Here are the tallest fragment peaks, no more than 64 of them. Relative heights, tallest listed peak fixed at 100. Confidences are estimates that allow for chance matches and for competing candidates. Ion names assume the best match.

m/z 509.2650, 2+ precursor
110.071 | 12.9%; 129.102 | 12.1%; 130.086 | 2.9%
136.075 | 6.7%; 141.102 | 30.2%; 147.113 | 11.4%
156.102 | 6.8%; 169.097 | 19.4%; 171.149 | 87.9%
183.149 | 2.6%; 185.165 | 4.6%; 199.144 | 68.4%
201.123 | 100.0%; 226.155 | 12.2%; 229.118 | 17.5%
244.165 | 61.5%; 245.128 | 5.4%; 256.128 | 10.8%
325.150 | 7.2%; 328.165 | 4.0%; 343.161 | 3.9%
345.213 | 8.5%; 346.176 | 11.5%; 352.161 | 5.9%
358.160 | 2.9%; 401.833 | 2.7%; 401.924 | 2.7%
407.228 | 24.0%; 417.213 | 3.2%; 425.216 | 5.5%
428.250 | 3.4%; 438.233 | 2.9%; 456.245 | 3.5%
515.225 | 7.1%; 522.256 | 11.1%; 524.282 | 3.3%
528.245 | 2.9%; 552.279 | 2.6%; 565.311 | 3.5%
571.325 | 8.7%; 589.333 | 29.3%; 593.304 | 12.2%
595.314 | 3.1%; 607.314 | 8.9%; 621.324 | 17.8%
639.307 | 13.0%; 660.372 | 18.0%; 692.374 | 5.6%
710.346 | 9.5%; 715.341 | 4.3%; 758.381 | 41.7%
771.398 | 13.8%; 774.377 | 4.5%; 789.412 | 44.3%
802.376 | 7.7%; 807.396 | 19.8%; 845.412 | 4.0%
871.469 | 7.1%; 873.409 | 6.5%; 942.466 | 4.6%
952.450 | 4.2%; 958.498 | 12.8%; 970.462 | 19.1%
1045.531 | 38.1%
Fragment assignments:
147.113: y_1
244.165: y_2
345.213: y_3
589.333: y_5
660.372: y_6
789.412: y_7
229.118: b_2
358.160: b_3
129.102: y_1-H2O
130.086: y_1-NH3
226.155: y_2-H2O
571.325: y_5-H2O
771.398: y_7-H2O
201.123: a_2
328.165: int(PFT-H2O)
346.176: int(PFT)
417.213: int(APFT)
Proposed sequence: DIEAPFTPK (prob. 99%)
Chemical formula: C47H72N10O15
Monoisotopic mass: 1016.5179 Da
Precursor error: -2.4 ppm
Bond coverage: 6 of 8
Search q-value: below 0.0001
Taxon: Schistosoma mansoni
Observed mass: 1016.515 Da
Probably co-isolated: VVIPASSLHVDYPK [z=3] - b_2 199.144, y_3 407.228, y_4 522.256, y_5 621.324, y_6 758.381, y_7 871.469, y_8 958.498, y_9 1045.531

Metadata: The sample was obtained from Schistosoma mansoni. Sample conditions: material: esophageal fragment of adult worm; time: adult, 45 days after mouse infection. Digested with trypsin. The instrument was Q Exactive HF.